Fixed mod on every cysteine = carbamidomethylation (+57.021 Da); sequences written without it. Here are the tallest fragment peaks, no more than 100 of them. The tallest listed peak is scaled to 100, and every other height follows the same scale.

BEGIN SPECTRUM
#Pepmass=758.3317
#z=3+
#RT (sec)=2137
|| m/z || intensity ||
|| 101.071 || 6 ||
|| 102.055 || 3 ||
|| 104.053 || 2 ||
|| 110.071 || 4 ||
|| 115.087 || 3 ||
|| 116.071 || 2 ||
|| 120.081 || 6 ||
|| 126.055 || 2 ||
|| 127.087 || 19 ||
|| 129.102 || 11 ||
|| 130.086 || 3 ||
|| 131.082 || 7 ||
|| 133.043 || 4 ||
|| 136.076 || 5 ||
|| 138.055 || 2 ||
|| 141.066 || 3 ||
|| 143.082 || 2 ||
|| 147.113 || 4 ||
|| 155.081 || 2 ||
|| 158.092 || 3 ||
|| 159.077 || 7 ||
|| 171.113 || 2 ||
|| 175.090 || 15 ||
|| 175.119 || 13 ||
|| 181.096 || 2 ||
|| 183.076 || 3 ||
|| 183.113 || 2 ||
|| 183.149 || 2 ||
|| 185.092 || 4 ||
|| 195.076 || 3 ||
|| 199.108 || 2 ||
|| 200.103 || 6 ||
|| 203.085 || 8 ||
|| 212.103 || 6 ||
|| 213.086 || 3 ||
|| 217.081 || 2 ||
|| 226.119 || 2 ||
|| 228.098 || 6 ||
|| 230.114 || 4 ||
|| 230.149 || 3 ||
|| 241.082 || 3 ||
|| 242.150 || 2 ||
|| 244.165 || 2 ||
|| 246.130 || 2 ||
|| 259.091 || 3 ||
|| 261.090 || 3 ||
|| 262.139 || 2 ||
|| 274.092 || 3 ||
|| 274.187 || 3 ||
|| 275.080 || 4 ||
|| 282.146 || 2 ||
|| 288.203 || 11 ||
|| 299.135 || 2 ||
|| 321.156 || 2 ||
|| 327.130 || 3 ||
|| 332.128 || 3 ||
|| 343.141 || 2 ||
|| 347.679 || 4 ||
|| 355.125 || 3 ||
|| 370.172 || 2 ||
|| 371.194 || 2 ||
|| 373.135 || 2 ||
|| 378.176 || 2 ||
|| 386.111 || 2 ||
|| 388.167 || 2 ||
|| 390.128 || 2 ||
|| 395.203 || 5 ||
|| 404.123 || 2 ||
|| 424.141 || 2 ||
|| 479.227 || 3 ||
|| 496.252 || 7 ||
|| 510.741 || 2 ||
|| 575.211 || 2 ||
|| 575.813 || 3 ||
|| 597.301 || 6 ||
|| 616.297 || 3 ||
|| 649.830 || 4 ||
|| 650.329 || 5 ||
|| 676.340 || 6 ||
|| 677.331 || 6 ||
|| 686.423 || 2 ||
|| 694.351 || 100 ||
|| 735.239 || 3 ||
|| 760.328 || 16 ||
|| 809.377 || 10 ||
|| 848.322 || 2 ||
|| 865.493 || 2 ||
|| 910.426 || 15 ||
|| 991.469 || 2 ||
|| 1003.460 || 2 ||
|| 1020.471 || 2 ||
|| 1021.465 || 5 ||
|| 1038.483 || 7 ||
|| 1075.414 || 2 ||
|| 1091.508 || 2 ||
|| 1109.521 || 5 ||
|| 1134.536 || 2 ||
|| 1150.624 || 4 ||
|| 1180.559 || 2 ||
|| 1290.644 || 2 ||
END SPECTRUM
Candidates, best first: {"AMEENCLSASAAQTDPTTGYR": 0.99}
Formula: C91H145N27O37S2
Theoretical neutral mass: 2271.9736 Da
Precursor error: -0.1 ppm
Protein: Lysyl oxidase homolog 2 (LOXL2, Q9Y4K0)
Location: 574-594
Species: Homo sapiens
Measured neutral mass: 2271.973 Da
Fragment annotation:
  101.071 immonium Q
  102.055 immonium E
  104.053 immonium M
  115.087 int(AA-CO)
  131.082 int(SA-CO)
  133.043 immonium C(cam)
  136.076 immonium Y
  141.066 int(SA-H2O)
  143.082 int(AA)
  158.092 y(1)-NH3+
  159.077 int(SA)
  171.113 int(PT-CO)
  175.090 a(2)+
  175.119 y(1)+
  181.096 int(PT-H2O)
  185.092 int(DP-CO)
  199.108 int(PT)
  200.103 int(AQ)
  203.085 b(2)+
  212.103 int(QT-H2O)
  213.086 int(DP)
  217.081 int(TD)
  230.114 int(QT)
  241.082 int(EE-H2O)
  259.091 int(EE)
  261.090 int(ME)
  275.080 int(NC)
  321.156 y(2)-NH3+
  332.128 b(3)+
  347.679 y(6)++
  355.125 int(EEN-H2O)
  373.135 int(EEN)
  378.176 y(3)-NH3+
  386.111 int(ENC-H2O)
  388.167 int(NCL)
  395.203 y(3)+
  404.123 int(ENC)
  479.227 y(4)-NH3+
  496.252 y(4)+
  510.741 y(9)-H2O++
  575.211 b(5)+
  597.301 y(5)+
  676.340 y(6)-H2O+
  677.331 y(6)-NH3+
  694.351 y(6)+
  735.239 b(6)+
  809.377 y(7)+
  848.322 b(7)+
  910.426 y(8)+
  1020.471 y(9)-H2O+
  1021.465 y(9)-NH3+
  1038.483 y(9)+
  1075.414 b(10)-H2O+
  1091.508 y(10)-H2O+
  1109.521 y(10)+
  1180.559 y(11)+

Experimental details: Species: Homo sapiens. Tandem mass spectra were obtained by HCD.